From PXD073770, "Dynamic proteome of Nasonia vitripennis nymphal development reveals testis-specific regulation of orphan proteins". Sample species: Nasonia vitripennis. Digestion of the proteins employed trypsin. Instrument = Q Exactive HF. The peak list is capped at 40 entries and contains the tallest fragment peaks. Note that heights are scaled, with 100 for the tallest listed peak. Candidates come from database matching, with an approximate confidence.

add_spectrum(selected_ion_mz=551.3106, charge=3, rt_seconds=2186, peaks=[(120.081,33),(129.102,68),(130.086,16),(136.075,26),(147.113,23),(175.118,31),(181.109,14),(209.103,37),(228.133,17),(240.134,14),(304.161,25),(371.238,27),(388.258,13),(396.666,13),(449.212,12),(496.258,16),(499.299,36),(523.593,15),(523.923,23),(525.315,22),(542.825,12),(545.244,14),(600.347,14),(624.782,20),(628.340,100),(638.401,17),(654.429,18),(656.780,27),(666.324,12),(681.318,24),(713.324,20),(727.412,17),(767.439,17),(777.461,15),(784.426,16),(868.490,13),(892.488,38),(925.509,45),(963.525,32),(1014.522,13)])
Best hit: RTLQEVGTELHQIK
Confidence in the match: very strong
PTMs: none
Monoisotopic mass: 1650.9053 Da
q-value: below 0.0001
Protein match: Peptidase A1 domain-containing protein (100114169, A0A7M7G1X4)
Taxon: Nasonia vitripennis
Neutral mass: 1650.910 Da
Peaks accounted for: y1 (147.113) | y3 (388.258) | y4 (525.315) | y5 (638.401) | y6 (767.439) | y7 (868.490) | y8 (925.509) | b3 (371.238) | b4 (499.299) | b5 (628.340) | b6 (727.412) | b7 (784.426) | b9 (1014.522) | y1-H2O (129.102) | y1-NH3 (130.086) | a5 (600.347)